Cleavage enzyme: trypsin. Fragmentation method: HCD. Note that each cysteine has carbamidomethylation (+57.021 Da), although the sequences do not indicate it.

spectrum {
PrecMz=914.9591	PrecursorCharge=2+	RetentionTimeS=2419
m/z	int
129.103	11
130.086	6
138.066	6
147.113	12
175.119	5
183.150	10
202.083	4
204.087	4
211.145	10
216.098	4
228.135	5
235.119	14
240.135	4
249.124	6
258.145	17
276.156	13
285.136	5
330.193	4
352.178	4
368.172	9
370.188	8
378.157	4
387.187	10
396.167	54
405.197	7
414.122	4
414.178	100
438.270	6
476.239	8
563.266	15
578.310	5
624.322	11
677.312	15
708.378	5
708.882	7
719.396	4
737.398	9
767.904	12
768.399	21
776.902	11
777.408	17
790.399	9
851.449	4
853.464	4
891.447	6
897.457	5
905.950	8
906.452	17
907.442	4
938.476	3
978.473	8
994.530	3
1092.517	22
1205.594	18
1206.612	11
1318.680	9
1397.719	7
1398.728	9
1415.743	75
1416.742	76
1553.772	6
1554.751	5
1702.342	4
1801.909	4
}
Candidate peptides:
#1 EFHPLLNSTLNSAEEK - 0.99
Intensity explained: 88%; Measured neutral mass: 1827.904 Da
Assignments: 414.178 [b3], 1416.742 [y13 iso1], 1415.743 [y13], 396.167 [b3-H2O], 1092.517 [y10], 768.399 [y14-NH3^2], 1205.594 [y11], 777.408 [y14^2 iso1], 906.452 [precursor-NH3^2], 258.145 [y2-H2O], 677.312 [y6], 563.266 [y5], 235.119 [HP internal], 276.156 [y2], 147.113 [y1], 767.904 [y14-H2O^2], 624.322 [b5], 129.103 [y1-H2O], 776.902 [y14^2], 183.150 [PL-CO internal], 211.145 [PL internal], 387.187 [y3-H2O], 1398.728 [y13-NH3], 737.398 [b6], 790.399 [y7], 1318.680 [y12], 978.473 [y9], 905.950 [precursor-H2O^2], 476.239 [y4], 708.882 [y13^2 iso1], 1397.719 [y13-H2O], 405.197 [y3], 891.447 [y8], 438.270 [PLLN internal], 130.086 [y1-NH3], 249.124 [a2], 1553.772 [b14], 285.136 [FH internal], 228.135 [LN internal], 708.378 [y13^2], 851.449 [b7], 719.396 [b6-H2O], 202.083 [NS internal], 938.476 [b8]